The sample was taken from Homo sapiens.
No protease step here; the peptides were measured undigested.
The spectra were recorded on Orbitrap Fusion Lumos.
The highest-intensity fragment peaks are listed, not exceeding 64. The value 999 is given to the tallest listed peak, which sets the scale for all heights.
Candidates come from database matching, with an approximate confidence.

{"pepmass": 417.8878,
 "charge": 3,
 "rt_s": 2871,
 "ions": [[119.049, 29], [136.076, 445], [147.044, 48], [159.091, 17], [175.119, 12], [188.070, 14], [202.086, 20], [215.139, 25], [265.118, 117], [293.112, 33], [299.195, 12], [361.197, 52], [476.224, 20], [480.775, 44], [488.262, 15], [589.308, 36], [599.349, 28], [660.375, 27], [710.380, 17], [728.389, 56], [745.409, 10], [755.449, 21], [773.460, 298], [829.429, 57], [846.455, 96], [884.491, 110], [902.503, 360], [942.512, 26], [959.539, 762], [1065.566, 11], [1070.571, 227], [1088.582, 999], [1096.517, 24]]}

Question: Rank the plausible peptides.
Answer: YELTRIDRW
Chance of being right: 99%
Competing matches: none in contention

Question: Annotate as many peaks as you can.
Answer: immonium Y at 136.076 | immonium W at 159.091 | internal-LT at 215.139 | a2 at 265.118 | b2 at 293.112 | y2 at 361.197 | y3 at 476.224 | y4 at 589.308 | y5 at 745.409 | y6-NH3 at 829.429 | y6 at 846.455 | y7-NH3 at 942.512 | y7 at 959.539 | y8-H2O at 1070.571 | y8 at 1088.582

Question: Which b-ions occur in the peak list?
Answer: b2.

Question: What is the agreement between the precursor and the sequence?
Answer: By calculation the m/z is 417.8875, which means an error of +0.6 ppm.

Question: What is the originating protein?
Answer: Multifunctional protein CAD (CAD, P27708), residues 827 to 835.

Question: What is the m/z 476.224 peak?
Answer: m/z: 476.224 | Ion: y3 | Description: the last 3 residues (DRW), charge 1+